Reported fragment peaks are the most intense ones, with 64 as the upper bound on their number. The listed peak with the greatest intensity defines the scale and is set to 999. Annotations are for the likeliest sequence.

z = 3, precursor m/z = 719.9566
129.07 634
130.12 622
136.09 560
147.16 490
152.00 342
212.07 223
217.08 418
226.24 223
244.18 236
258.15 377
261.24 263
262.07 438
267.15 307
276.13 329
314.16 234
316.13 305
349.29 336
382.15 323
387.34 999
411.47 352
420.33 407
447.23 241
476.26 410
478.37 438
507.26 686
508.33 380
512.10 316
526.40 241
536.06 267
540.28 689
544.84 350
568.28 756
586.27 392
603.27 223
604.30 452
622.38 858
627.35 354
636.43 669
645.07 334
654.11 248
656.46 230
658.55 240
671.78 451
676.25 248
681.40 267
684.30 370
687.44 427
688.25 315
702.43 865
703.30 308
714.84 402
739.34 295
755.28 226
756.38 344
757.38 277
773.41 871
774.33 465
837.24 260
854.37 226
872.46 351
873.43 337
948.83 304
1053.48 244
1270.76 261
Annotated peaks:
147.16 y_1
262.07 y_2
349.29 y_3
420.33 y_4
507.26 y_5
636.43 y_6
773.41 y_7
387.34 y_7++
872.46 y_8
544.84 y_10++
739.34 b_6
854.37 b_7
478.37 b_8++
604.30 b_16+++
948.83 b_17++
129.07 y_1-H2O
244.18 y_2-H2O
755.28 y_7-H2O
540.28 b_5-H3PO4
837.24 b_7-NH3
1053.48 b_9-NH3
314.16 a_3
536.06 b_9++ or y_10-H2O++
687.44 prec-H3PO4+++
774.33 y_7 iso1
Sequences that fit: {"QRGS(ph)ETDTDSEVHESASDK": "45%", "QRGSETDT(ph)DSEVHESASDK": "40%", "QRGSET(ph)DTDSEVHESASDK": "10%", "QRGSETDTDS(ph)EVHESASDK": "5%"}
From protein: Protein PRRC2C (Prrc2c, Q3TLH4)
Position in protein: 1233-1251

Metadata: Organism: Mus musculus. Acquired on Orbitrap Fusion Lumos. Fragment tolerance: 0.5 m/z.